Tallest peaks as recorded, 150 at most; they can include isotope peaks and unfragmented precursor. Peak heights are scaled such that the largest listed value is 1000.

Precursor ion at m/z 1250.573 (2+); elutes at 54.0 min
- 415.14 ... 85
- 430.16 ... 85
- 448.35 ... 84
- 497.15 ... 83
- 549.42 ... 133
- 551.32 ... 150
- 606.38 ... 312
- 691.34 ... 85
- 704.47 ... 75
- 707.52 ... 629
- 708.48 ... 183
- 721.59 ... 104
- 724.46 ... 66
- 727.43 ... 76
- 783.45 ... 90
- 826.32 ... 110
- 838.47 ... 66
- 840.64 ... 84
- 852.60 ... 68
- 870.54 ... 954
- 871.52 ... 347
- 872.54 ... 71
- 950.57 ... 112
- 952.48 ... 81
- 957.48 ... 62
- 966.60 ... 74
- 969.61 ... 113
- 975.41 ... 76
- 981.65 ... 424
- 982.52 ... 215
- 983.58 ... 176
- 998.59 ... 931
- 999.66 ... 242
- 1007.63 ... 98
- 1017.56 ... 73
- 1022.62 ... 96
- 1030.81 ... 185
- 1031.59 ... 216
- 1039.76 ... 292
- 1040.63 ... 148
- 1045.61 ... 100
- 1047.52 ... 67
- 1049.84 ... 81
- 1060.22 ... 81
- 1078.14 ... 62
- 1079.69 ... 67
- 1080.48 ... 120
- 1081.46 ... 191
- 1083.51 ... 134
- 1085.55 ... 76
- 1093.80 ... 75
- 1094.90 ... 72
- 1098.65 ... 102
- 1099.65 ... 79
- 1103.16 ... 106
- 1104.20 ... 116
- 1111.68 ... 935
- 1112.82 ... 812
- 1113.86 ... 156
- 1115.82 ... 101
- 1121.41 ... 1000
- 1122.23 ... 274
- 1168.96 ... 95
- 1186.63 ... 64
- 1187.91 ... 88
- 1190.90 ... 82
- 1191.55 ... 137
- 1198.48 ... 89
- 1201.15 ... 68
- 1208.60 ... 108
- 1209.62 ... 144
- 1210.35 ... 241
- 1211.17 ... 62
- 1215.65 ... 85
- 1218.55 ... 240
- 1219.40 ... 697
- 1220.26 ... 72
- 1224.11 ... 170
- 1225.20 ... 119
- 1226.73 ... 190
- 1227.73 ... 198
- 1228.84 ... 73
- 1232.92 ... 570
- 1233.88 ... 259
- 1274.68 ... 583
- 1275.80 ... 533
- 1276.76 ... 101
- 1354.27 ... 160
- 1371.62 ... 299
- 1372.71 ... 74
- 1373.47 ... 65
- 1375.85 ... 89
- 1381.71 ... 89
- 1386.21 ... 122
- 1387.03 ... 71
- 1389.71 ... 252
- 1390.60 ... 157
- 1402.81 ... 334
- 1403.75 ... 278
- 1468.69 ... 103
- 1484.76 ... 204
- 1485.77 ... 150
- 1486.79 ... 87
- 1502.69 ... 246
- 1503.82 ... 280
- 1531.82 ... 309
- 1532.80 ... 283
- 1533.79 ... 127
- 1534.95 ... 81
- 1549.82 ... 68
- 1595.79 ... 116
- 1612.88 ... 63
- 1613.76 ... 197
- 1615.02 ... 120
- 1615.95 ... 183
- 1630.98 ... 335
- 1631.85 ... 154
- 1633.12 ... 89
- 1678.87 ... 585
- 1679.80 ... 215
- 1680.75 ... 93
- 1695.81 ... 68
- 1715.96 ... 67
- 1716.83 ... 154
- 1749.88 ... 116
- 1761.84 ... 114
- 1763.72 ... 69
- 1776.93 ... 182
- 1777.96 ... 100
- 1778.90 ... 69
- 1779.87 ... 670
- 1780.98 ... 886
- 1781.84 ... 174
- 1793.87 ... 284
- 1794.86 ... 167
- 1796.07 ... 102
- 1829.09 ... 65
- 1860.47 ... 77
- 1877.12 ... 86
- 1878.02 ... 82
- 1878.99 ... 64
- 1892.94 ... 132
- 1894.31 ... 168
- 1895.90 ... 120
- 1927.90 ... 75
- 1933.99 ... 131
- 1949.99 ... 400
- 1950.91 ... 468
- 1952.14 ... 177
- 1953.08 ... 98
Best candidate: MQYQGLTM[Oxidation]EQYLQYTGTTAEK
How sure: 0.99
Other possibilities: nothing close
Molecular formula: C108H166N26O38S2; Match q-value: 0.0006; Observed mass: 2499.131 Da; Residues whose order the peaks leave open: M1-Q2, T18-K21
Assignments: 448.35 is y4 | 549.42 is y5 +T | 606.38 is y6 +G | 707.52 is y7 +T | 870.54 is y8 +Y | 998.59 is y9 +Q | 1111.68 is y10 +L | 1274.68 is y11 +Y | 1402.81 is y12 +Q | 1531.82 is y13 +E | 1678.87 is y14 +M[Oxidation] | 1779.87 is y15 +T | 1892.94 is y16 +L | 1949.99 is y17 +G | 1039.76 is y18++ +Q | 1121.41 is y19++ +Y | 551.32 is b4 | 969.61 is b8 | 1098.65 is b9 +E | 1226.73 is b10 +Q | 1389.71 is b11 +Y | 1502.69 is b12 +L | 1793.87 is b14 +QY | 852.60 is y8-H2O | 1093.80 is y10-H2O | 966.60 is y17-H2O++ | 704.47 is b6-NH3 | 952.48 is b8-NH3 | 1080.48 is b9-H2O | 1081.46 is b9-NH3 | 1208.60 is b10-H2O | 1209.62 is b10-NH3 | 1371.62 is b11-H2O | 1484.76 is b12-H2O | 1612.88 is b13-H2O | 1613.76 is b13-NH3 | 1776.93 is b14-NH3 | 1933.99 is b16-H2O | 708.48 is y7 isotope | 871.52 is y8 isotope | 999.66 is y9 isotope | 1099.65 is b9 isotope | 1112.82 is y10 isotope | 1275.80 is y11 isotope | 1390.60 is b11 isotope | 1403.75 is y12 isotope | 1503.82 is b12 isotope | 1532.80 is y13 isotope | 1679.80 is y14 isotope | 1777.96 is b14-NH3 isotope | 1780.98 is y15 isotope | 1794.86 is b14 isotope | 1950.91 is y17 isotope

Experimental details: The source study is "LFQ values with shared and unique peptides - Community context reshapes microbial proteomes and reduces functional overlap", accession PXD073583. Cell pellets sonicated, proteins separated by SDS-PAGE with in-gel digestion, or S-Trap plus basic pH reversed-phase fractionation for pairwise pellets; supernatants enriched with StrataClean beads then gel. C18 nanoLC, CID data-dependent MS/MS on LTQ Orbitrap, Velos Pro or Elite. Recorded for this sample: medium: YCFA medium. Enzyme used for proteolysis: trypsin. Fragmentation technique: CID. Low-resolution MS/MS; allow 0.5 m/z on fragment masses.